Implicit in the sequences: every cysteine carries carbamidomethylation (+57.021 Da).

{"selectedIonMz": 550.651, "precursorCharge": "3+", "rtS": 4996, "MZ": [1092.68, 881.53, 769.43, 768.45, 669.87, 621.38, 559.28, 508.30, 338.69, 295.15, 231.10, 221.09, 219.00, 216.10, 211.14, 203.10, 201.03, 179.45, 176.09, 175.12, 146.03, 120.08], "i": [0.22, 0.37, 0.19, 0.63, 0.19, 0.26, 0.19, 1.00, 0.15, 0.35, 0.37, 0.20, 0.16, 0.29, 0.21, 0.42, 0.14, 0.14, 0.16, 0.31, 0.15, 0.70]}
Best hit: TETNLPLLFLPVHR
Reliability: almost certain
Mods: none
Formula: C77H124N20O20
Theoretical neutral mass: 1648.9301 Da
Share of listed intensity explained: 75%
From protein: Glycerol-3-phosphate acyltransferase 1, mitochondrial (GPAM, Q9HCL2)
Observed mass: 1648.931 Da
Peptide ends: one end was not made by the enzyme
Order taken from the database: T1-E2, T3-L5, P6-L7, P11-H13
Ion assignments: 120.08 (immonium F), 175.12 (y1), 203.10 (a2), 211.14 (int. LP), 216.10 (int. TN), 231.10 (b2), 295.15 (y2-NH3), 508.30 (y4), 559.28 (b5), 621.38 (y5), 768.45 (y6), 881.53 (y7)

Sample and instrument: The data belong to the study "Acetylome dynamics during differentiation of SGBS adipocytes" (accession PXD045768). The sample was prepared from Homo sapiens. The sample: strain: SGBS; material: differentiating adipocytes (cells); treatment: adipogenic differentiation; extract: acetyl-lysine immunoaffinity enriched peptides. Enzyme used for proteolysis: trypsin. The experiment used Q Exactive HF as its mass spectrometer.